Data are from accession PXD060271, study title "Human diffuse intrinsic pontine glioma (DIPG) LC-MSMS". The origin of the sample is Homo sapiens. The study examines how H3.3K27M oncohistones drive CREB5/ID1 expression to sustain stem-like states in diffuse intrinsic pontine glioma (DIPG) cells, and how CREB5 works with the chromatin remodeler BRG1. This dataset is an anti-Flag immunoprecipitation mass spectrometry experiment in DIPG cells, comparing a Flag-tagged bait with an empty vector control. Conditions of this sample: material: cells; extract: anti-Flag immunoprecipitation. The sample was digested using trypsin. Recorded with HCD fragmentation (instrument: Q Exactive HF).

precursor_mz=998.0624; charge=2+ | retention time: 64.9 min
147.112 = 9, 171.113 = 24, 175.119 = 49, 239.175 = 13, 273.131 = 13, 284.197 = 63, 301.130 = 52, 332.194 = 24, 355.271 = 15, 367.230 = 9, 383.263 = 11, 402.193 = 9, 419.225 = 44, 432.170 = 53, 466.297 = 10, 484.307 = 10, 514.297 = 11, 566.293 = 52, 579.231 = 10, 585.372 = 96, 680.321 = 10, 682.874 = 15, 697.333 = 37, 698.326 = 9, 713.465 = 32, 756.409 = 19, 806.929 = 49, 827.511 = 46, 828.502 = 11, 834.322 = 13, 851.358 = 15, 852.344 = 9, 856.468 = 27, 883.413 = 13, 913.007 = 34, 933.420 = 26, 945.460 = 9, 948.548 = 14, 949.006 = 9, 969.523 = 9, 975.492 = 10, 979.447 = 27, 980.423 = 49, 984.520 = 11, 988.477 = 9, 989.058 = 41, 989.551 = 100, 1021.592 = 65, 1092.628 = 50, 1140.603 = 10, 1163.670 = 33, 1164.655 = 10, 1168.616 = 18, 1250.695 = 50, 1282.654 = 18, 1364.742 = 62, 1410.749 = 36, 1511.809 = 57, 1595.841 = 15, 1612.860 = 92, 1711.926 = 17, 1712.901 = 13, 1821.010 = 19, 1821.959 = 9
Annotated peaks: {"175.119": "y(1)", "585.372": "y(5)", "713.465": "y(6)", "827.511": "y(7)", "1021.592": "y(8)", "1092.628": "y(9)", "1163.670": "y(10)", "1250.695": "y(11)", "1364.742": "y(12)", "682.874": "y(12)++", "1511.809": "y(13)", "756.409": "y(13)++", "1612.860": "y(14)", "806.929": "y(14)++", "1711.926": "y(15)", "856.468": "y(15)++", "913.007": "y(16)++", "171.113": "b(2)", "284.197": "b(3)", "383.263": "b(4)", "1168.616": "b(11)", "1282.654": "b(12)", "1410.749": "b(13)", "1821.010": "b(17)", "1595.841": "y(14)-NH3", "355.271": "a(4)", "989.058": "precursor-H2O++", "989.551": "precursor-NH3++"}
Sequence: VALVTFNSAAH(+57.02)NKPSLIR (confidence 0.90)
PTMs: carbamidomethylation on H11
Formula: C89H147N27O25
Calculated monoisotopic mass: 1994.1061 Da
Intensity explained: 64%
Backbone bonds with an ion: 13 of 17
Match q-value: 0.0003
Source protein: Cullin-associated NEDD8-dissociated protein 1 (CAND1, Q86VP6)
Protein positions: 1025-1042
Taxon: Homo sapiens
Neutral mass: 1994.110 Da
Order not shown by the fragments: V1-A2, P14-I17